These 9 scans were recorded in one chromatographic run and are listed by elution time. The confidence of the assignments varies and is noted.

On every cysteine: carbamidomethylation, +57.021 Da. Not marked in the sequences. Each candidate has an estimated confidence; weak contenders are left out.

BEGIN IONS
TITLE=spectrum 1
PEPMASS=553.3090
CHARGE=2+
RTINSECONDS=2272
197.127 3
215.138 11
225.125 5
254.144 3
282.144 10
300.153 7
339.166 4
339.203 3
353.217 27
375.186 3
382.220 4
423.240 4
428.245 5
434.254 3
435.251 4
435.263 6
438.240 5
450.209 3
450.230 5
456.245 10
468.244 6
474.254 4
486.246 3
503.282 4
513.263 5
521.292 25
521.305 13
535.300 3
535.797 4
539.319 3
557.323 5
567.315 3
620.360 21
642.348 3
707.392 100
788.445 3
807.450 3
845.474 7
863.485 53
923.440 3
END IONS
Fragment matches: [(434.254, "y4"), (521.292, "y5"), (620.360, "y6"), (707.392, "y7"), (863.485, "y9"), (300.153, "b3"), (503.282, "y5-H2O"), (788.445, "y8-H2O"), (845.474, "y9-H2O"), (423.240, "y9-H2O++"), (225.125, "b2-H2O"), (282.144, "b3-H2O"), (468.244, "b5-H2O"), (567.315, "b6-H2O"), (215.138, "a2"), (375.186, "internal SVST")]
Sequence: ELGVSVSTVSK (prob. 99%)

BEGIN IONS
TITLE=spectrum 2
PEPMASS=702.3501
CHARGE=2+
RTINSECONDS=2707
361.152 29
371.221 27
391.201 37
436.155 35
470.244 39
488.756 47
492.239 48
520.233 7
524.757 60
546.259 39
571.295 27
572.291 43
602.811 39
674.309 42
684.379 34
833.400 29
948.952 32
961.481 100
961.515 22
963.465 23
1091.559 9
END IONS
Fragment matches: [(571.295, "y5"), (684.379, "y6"), (961.481, "y8"), (833.400, "b7")]
Sequence: EAIENYIPANNR (prob. 90%)

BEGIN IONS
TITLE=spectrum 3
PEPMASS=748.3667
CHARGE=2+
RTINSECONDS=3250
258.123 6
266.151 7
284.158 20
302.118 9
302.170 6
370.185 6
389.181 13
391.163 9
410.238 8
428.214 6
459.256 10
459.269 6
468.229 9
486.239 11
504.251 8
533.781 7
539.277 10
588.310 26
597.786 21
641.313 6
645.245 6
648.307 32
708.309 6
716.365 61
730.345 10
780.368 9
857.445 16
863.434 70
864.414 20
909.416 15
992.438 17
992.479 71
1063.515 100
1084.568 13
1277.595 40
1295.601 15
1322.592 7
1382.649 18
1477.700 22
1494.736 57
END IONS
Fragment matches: [(459.269, "y4"), (588.310, "y5"), (716.365, "y6"), (863.434, "y7"), (992.479, "y8"), (1063.515, "y9"), (597.786, "y10++"), (1295.601, "y11"), (648.307, "y11++"), (1382.649, "y12"), (302.170, "b3"), (504.251, "b5"), (780.368, "b7"), (1277.595, "y11-H2O"), (284.158, "b3-H2O"), (486.239, "b5-H2O"), (391.163, "internal STMA")]
Sequence: LSTMAEFQEGNLR (prob. 99%)

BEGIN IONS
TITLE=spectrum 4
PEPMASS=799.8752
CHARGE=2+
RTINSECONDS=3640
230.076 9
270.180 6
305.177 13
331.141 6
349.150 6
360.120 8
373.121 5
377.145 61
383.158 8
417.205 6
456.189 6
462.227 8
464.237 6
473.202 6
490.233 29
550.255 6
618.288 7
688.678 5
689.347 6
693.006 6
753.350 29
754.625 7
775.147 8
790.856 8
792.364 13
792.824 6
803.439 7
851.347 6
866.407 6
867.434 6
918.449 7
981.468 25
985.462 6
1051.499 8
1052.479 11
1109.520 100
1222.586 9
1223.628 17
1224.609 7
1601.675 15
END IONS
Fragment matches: [(305.177, "y3"), (753.350, "y7"), (981.468, "y9"), (1109.520, "y10"), (1222.586, "y11"), (230.076, "b2"), (377.145, "b3"), (490.233, "b4"), (618.288, "b5"), (360.120, "b3-NH3"), (473.202, "b4-NH3"), (349.150, "a3"), (790.856, "parent-H2O++")]
Sequence: DNFIQDINNGYSAK (prob. 90%)

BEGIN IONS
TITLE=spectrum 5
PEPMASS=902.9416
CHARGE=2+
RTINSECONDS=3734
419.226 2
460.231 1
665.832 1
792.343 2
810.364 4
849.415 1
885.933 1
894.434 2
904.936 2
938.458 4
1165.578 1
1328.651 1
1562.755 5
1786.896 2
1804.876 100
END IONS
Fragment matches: [(419.226, "y4"), (810.364, "y7"), (938.458, "y8"), (1165.578, "y10"), (1328.651, "y11"), (1562.755, "y13"), (849.415, "b7-H2O"), (894.434, "parent-NH3++"), (1804.876, "parent")]
Sequence: LESFYNIKDFENASK (prob. 90%)

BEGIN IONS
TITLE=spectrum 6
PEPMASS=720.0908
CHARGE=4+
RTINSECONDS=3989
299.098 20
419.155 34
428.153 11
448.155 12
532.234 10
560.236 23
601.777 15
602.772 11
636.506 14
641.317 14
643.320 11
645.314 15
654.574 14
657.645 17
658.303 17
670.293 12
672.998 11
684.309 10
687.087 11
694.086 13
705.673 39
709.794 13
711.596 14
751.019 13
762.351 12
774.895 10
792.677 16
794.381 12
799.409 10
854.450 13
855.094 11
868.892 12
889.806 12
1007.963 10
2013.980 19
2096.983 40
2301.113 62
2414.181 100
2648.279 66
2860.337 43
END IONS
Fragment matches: [(2013.980, "y17"), (705.673, "y18+++"), (2301.113, "y19"), (2414.181, "y20"), (2648.279, "y22"), (2096.983, "y18-H2O"), (299.098, "b3-H2O"), (560.236, "b5-NH3")]
Sequence: DNSFIWTSEKDGFNHIYVYDKNGK (prob. 60%) / anything else (prob. 40%)

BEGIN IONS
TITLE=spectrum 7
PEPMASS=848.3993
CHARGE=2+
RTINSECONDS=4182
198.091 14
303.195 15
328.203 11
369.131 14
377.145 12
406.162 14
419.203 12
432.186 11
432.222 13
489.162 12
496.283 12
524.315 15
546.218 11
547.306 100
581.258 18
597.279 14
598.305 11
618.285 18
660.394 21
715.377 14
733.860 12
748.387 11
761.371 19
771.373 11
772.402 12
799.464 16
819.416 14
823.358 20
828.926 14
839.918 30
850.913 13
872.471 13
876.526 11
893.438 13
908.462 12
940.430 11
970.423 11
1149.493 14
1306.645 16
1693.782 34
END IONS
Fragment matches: [(547.306, "y5"), (660.394, "y6"), (733.860, "y12++"), (377.145, "b3"), (1149.493, "b9"), (489.162, "b4-NH3"), (406.162, "internal FEE")]
Sequence: NDFEESQWIASEIK (prob. 90%)

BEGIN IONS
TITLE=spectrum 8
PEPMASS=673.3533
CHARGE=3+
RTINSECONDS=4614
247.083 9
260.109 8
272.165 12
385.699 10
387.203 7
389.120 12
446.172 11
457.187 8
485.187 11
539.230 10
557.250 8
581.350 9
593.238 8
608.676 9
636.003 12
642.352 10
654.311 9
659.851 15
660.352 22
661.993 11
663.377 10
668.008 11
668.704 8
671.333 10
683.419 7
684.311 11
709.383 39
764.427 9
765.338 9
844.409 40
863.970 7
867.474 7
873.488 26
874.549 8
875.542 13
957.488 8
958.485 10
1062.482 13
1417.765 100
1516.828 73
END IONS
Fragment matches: [(659.851, "y11++"), (1417.765, "y12"), (709.383, "y12++"), (1516.828, "y13"), (389.120, "b3"), (863.970, "y15-NH3++"), (247.083, "a2"), (660.352, "y11++ 13C")]
Sequence: NCNLVVCFHPILFSGIK (prob. 90%)

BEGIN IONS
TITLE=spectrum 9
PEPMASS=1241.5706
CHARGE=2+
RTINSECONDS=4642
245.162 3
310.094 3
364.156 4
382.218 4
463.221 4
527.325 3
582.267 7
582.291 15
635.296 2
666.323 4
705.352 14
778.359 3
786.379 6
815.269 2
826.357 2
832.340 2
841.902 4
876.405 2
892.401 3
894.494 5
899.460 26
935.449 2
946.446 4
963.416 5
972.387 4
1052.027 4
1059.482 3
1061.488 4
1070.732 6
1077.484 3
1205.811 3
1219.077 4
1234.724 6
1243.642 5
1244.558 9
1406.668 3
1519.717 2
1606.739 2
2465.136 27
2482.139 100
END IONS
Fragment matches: [(582.291, "y5"), (786.379, "y7"), (899.460, "y8"), (1519.717, "y13"), (1606.739, "y14"), (364.156, "b3"), (463.221, "b4"), (705.352, "b6"), (876.405, "b8"), (1077.484, "b10"), (1059.482, "b10-H2O"), (2482.139, "parent")]
Sequence: TDFVELGNSNPDFM(ox)LGFSNSFK (prob. 90%)

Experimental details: Source species: Flavobacterium johnsoniae. The sample: medium: CYE medium. The proteins were cleaved with trypsin. Mass spectrometer used: timsTOF Pro.